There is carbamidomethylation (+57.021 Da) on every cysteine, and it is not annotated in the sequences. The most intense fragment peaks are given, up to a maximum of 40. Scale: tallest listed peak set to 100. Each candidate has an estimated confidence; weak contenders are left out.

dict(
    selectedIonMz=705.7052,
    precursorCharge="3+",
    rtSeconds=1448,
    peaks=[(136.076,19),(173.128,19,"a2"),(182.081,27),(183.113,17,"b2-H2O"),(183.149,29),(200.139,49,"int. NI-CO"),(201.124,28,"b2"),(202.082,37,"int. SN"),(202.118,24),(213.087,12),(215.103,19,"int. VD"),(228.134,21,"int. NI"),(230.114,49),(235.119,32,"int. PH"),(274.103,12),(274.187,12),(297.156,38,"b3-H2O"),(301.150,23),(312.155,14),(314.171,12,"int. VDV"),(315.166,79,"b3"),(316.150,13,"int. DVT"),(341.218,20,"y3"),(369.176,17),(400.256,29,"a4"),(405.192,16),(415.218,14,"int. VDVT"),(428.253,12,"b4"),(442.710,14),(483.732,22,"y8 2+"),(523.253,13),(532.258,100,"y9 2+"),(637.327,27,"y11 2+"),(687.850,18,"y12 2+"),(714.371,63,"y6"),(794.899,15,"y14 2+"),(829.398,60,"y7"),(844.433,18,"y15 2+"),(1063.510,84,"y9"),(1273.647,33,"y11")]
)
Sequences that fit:
* ISNIVDVTPIPHN(+0.98)GCRPPK (99%)
PTMs: deamidation on N13
Error: -0.2 ppm
Matched intensity: 76%
Cleavages seen: 11 of 18
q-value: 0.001
Observed mass: 2114.094 Da

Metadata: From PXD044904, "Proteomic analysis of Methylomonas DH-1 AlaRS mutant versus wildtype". The sample analysed here came from Methylomonas sp. Experimental condition: strain: DH-1; material: cells; medium: nitrate mineral salts medium with 20% methane. Proteins were digested with trypsin. Spectra were recorded on Q Exactive Plus using HCD fragmentation.